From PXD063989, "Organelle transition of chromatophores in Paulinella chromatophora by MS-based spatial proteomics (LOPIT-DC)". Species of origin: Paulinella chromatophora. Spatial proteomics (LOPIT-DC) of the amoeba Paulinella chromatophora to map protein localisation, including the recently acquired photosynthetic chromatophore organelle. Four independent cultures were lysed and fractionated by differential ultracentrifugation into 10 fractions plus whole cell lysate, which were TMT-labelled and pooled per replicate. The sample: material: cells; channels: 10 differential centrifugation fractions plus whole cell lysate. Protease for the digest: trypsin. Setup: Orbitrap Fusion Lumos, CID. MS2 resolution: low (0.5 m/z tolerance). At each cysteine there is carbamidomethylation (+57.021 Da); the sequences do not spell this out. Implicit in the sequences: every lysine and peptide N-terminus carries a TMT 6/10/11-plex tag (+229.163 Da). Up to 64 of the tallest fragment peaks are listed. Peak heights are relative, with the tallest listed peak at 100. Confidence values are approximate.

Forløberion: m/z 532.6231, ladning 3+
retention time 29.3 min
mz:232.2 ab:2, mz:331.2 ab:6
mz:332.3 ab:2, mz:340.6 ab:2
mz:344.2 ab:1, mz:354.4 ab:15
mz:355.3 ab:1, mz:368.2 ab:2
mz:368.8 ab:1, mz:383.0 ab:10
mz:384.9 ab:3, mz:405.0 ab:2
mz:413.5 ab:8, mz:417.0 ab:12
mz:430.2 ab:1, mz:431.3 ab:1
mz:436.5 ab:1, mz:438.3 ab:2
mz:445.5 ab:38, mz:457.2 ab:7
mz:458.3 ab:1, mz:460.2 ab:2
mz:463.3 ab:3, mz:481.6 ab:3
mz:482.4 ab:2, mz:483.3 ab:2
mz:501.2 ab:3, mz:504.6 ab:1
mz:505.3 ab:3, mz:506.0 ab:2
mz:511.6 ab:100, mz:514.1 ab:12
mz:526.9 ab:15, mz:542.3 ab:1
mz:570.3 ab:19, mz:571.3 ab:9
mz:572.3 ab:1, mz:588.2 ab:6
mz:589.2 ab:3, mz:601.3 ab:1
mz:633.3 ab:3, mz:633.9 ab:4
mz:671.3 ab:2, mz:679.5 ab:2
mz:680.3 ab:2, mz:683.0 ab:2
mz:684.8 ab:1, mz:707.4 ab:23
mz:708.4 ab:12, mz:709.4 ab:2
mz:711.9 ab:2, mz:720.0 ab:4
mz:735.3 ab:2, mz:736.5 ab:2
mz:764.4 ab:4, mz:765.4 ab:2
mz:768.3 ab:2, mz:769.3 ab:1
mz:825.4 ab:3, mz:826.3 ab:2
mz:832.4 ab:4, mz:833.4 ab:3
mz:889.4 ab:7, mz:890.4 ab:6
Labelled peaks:
232.2 → y2
331.2 → y3
460.2 → y4
588.2 → y5
735.3 → y6
832.4 → y7
417.0 → y7²⁺
889.4 → y8
445.5 → y8²⁺
514.1 → y9²⁺
457.2 → b2
707.4 → b4
354.4 → b4²⁺
764.4 → b5
383.0 → b5²⁺
633.3 → b9²⁺
679.5 → a4
570.3 → b3 or y10²⁺
526.9 → precursor-H2O³⁺
458.3 → b2 iso1
589.2 → y5 iso1
708.4 → b4 iso1
765.4 → b5 iso1
Leading candidate: NLIHGPM[Oxidation]QEVGR
How sure: secure
Mods: oxidation on M7 | Precursor error: +1.4 ppm | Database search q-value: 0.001 | Protein match: Photosystem II protein PsbQ (PCC_0393, B1X4G4) | Protein positions: 74-85 | Residues the ladder does not order: N1-L2, G11-R12